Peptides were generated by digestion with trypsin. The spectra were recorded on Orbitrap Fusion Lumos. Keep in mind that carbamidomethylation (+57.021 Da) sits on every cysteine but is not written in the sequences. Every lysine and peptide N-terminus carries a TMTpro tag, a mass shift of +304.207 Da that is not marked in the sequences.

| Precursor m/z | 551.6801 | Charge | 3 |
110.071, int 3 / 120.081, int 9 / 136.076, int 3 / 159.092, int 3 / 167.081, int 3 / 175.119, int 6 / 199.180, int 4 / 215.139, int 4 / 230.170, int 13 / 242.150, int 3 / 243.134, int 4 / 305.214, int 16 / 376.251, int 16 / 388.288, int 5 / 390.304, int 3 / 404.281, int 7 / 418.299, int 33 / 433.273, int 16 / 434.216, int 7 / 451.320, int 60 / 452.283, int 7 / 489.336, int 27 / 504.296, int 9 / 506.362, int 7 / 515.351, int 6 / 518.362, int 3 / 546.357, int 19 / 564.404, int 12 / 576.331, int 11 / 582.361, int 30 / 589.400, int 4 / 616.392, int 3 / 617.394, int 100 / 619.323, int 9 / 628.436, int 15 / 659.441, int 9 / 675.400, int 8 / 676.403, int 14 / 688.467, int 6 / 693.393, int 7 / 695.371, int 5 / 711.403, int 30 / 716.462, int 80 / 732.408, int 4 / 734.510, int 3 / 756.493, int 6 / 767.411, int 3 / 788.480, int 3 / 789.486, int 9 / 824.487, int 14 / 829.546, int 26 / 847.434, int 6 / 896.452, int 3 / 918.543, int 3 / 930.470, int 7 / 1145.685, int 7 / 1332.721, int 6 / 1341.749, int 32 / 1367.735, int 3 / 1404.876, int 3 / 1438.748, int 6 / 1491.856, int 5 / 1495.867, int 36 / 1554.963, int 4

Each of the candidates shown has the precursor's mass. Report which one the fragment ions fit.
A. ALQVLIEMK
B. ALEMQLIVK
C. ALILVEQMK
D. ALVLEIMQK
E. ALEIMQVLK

A, peptide ALQVLIEMK. In terms of matched b and y ions, the counts are 9 for A, 3 for B, 4 for C, 3 for D and 4 for E.

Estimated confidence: 99%
Peak identities:
mz,ion
215.14,IE-CO internal
242.15,LQ internal
243.13,IE internal
305.21,intact tag
376.25,b1
451.32,y1
489.34,b2
582.36,y2
589.40,a3
617.39,b3
688.47,a4
693.39,y3-H2O
711.40,y3
716.46,b4
824.49,y4
829.55,b5